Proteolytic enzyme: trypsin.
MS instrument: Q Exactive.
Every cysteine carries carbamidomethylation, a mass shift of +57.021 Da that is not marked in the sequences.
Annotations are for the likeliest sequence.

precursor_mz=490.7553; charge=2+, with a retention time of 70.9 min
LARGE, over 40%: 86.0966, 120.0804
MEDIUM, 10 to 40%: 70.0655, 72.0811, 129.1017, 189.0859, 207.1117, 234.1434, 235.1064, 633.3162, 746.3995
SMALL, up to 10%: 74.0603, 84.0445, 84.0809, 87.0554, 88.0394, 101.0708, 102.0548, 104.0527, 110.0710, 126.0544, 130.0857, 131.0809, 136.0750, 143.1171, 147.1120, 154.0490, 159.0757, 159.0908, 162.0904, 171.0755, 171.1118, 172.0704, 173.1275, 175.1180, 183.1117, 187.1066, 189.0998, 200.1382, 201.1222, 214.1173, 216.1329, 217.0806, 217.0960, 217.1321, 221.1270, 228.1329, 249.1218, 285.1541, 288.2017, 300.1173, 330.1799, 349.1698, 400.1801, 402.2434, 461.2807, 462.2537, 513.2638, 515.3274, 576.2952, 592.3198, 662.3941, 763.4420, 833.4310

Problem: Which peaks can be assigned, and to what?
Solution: 147.1120 [y_1], 234.1434 [y_2], 349.1698 [y_3], 462.2537 [y_4], 576.2952 [y_5], 633.3162 [y_6], 746.3995 [y_7], 833.4310 [y_8], 235.1064 [b_2], 129.1017 [y_1-H2O], 130.0857 [y_1-NH3], 216.1329 [y_2-H2O], 217.0960 [b_2-H2O], 330.1799 [b_3-H2O], 207.1117 [a_2], 143.1171 [int LG-CO], 171.1118 [int LG], 172.0704 [int GN], 173.1275 [int SL-CO], 183.1117 [int SL-H2O], 200.1382 [int NL-CO], 201.1222 [int SL], 228.1329 [int NL], 285.1541 [int LGN], 400.1801 [int GNLD], 84.0809 [immonium K-NH3], 86.0966 [immonium L/I], 87.0554 [immonium N], 88.0394 [immonium D], 120.0804 [immonium F]

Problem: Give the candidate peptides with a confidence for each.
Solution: FSLGNLDSK, secure

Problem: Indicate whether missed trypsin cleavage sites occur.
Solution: Zero missed sites.

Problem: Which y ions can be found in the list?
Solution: y1, y2, y3, y4, y5, y6, y7 and y8.

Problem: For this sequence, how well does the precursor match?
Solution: Expected m/z 490.7560; deviation -1.4 ppm.